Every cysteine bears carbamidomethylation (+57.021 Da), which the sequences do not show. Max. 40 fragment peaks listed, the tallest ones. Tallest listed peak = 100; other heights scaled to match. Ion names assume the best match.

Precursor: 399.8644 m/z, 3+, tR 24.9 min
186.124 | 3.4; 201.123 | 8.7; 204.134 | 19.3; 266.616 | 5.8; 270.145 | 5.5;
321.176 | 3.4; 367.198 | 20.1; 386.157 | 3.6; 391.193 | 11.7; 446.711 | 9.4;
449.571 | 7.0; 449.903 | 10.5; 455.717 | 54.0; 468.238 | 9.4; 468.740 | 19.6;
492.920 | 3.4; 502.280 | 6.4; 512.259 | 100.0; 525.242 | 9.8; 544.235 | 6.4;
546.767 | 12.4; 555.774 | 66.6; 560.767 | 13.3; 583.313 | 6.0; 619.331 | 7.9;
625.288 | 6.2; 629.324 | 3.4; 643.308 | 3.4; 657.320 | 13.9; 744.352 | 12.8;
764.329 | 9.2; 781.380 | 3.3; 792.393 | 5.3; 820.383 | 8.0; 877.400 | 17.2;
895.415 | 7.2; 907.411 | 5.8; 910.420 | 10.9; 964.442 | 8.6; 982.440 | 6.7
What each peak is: y2 +GK (204.134); y3 +Y (367.198); y5 +EE (625.288); y6 +R (781.380); y6^2+ (391.193); y7 +E (910.420); y7^2+ (455.717); y8^2+ +I (512.259); y9^2+ +S (555.774); y2-H2O (186.124); y7-H2O^2+ (446.711); y9-H2O^2+ (546.767); b3-H2O (270.145); int(SI) (201.123); int(EREE) (544.235)
Leading candidate: SSIEREEYGK
Est. probability: 0.99
Elemental formula: C50H80N14O20
Theoretical neutral mass: 1196.5673 Da
Precursor error: +3.4 ppm
From protein: FACT complex subunit SSRP1 (SSRP1, Q08945)
Position in protein: 404-413
Stretches of unproven order: G9-K10

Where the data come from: Taxonomy: Homo sapiens. Human cell lysate tryptic digest; online SCX (homemade column, salt steps 5–500 mM plus flow-through) to trap to 50 cm EASY-Spray C18 RP UHPLC, or 1D RP gradients 45–600 min; Q Exactive DDA. Conditions of this sample: material: cell lysate tryptic digest; method: 1D RP UHPLC-MS/MS, 90 min gradient. For these spectra the fragmentation method was HCD.